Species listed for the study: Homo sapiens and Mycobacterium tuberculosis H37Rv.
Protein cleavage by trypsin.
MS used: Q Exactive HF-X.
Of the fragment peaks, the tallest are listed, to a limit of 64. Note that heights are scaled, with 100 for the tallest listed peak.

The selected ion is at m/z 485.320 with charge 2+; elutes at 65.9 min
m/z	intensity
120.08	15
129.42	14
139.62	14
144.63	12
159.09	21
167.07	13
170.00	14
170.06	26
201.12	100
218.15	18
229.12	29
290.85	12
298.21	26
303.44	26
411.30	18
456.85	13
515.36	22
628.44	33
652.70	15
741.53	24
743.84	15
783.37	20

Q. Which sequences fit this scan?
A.
  DIILALIAK | 0.99

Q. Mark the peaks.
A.
mz,ion
201.12,a(2)
218.15,y(2)
229.12,b(2)
298.21,int(ILA)
411.30,int(IILA)
515.36,y(5)
628.44,y(6)
741.53,y(7)

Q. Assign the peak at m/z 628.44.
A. That peak, m/z 628.44, is y(6): the last 6 residues (LALIAK), charge 1+.